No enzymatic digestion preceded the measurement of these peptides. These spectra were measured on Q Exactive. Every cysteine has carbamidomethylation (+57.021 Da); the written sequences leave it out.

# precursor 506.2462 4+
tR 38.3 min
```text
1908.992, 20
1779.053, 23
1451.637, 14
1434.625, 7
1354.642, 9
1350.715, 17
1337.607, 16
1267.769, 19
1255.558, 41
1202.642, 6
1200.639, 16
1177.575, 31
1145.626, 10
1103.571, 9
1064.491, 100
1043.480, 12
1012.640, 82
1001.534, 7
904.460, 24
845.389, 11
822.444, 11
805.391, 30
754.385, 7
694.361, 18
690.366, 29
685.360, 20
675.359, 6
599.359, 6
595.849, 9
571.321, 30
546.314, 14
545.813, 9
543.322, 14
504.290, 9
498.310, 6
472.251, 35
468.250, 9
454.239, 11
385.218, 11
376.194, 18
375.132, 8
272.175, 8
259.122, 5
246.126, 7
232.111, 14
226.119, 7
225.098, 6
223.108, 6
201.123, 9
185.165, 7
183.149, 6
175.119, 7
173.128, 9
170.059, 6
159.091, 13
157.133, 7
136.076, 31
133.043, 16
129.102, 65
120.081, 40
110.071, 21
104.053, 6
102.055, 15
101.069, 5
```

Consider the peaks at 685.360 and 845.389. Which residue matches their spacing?
The interval measures 160.029 and matches cysteine (C) with carbamidomethylation, residue mass 160.031.

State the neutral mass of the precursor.
In daltons, 2020.956, from (m/z − 1.00728) × 4.

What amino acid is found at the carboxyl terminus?
Arginine, written R.

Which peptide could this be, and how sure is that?
RVESVNCICVDWKGGSR
Conf.: high
Other candidates: none

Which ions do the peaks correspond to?
E immonium: 102.055
b2-NH3++: 120.081
C(cam) immonium: 133.043
W immonium: 159.091
y1: 175.119
CVD internal: 375.132
y4: 376.194
b3: 385.218
b4-H2O: 454.239
b4: 472.251
y5: 504.290
a5: 543.322
b5: 571.321
b6: 685.360
y6: 690.366
y7: 805.391
b7: 845.389
y8: 904.460
y9: 1064.491
y10: 1177.575
y11: 1337.607
y12-NH3: 1434.625
y12: 1451.637